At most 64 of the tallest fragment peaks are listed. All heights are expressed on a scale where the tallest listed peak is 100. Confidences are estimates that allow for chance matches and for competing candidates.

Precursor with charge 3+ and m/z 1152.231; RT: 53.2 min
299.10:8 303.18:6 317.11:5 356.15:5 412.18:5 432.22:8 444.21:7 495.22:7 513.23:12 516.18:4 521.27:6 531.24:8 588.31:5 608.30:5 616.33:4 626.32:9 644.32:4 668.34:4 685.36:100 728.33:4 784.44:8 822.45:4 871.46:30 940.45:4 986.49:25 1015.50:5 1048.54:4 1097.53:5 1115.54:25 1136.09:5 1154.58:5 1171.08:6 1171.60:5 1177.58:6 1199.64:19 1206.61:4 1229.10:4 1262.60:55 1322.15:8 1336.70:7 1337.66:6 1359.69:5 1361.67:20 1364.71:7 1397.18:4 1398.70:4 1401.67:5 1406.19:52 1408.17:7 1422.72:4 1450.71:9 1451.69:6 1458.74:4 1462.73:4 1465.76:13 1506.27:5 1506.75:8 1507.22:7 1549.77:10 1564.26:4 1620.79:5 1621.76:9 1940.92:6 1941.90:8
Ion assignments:
* 299.10 = int(NDS-H2O)
* 303.18 = y_3
* 317.11 = int(NDS)
* 356.15 = int(PEE)
* 432.22 = y_4
* 444.21 = b_4
* 513.23 = b_5-H2O
* 516.18 = int(PEEC[Carbamidomethyl])
* 531.24 = b_5
* 588.31 = y_6
* 616.33 = a_6
* 626.32 = b_12 2+
* 644.32 = b_6
* 668.34 = y_7-NH3
* 685.36 = y_7
* 728.33 = int(PEEC[Carbamidomethyl]LV)
* 784.44 = y_8
* 871.46 = y_9
* 986.49 = y_10
* 1097.53 = y_11-H2O
* 1115.54 = y_11
* 1154.58 = b_11
* 1229.10 = y_22 2+
* 1262.60 = y_12
* 1322.15 = y_24 2+
* 1361.67 = y_13
* 1364.71 = b_13
* 1397.18 = y_26-H2O 2+
* 1406.19 = y_26 2+
* 1462.73 = b_27 2+
* 1465.76 = b_14
* 1506.27 = y_28 2+
* 1620.79 = y_30 2+
Peptide call: TINDSLPAGERPITPEEC[Carbamidomethyl]LVFEDSVPGVEAGR - high
Mods: carbamidomethylation on C18; Share of listed intensity explained: 71%; Protein match: GS1 protein (FUG_LOCUS416579, A0A2H3GUV8); Position in protein: 187-218; Order not shown by the fragments: T1-I2, N3-D4, P7-A8, G9-E10, P15-L19, A30-R32

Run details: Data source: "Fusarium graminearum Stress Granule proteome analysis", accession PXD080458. This sample is of Fusarium graminearum origin. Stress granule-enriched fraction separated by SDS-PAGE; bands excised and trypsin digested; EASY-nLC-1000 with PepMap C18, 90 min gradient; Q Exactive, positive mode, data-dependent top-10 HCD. Sample conditions: extract: stress granule-enriched fraction. Proteins were proteolysed with trypsin. For these measurements the instrument was Q Exactive.